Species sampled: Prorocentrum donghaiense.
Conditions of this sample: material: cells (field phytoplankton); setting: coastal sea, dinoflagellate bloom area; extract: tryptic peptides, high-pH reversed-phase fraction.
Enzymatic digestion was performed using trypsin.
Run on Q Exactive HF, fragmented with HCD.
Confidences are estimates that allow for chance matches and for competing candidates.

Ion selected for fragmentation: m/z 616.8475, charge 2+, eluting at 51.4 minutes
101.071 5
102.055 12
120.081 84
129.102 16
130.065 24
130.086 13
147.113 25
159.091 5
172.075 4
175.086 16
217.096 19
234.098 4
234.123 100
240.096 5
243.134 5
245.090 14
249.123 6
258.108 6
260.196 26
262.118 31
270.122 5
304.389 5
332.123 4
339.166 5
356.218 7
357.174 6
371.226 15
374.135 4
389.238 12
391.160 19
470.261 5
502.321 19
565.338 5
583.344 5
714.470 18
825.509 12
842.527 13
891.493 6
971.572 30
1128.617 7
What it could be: {"NFEQVLLELK": 0.99}
Mods: none; Molecular formula: C57H93N13O17; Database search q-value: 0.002; Protein: Clathrin/coatomer adaptor adaptin-like N-terminal domain-containing protein (PCOR1329_LOCUS15249, A0ABN9R0L5); Residues: 104-113; Observed mass: 1231.680 Da
Assigned peaks:
234.123	a2
120.081	Imm-F
262.118	b2
971.572	y8
260.196	y2
147.113	y1
391.160	b3
502.321	y4
714.470	y6
129.102	y1-H2O
371.226	y3-H2O
245.090	b2-NH3
842.527	y7
130.086	y1-NH3
825.509	y7-NH3
102.055	Imm-E
389.238	y3
356.218	internal LLE
357.174	internal EQV
258.108	internal EQ
101.071	Imm-Q
339.166	internal EQV-H2O
243.134	internal LE
470.261	internal EQVL
240.096	internal EQ-H2O
374.135	b3-NH3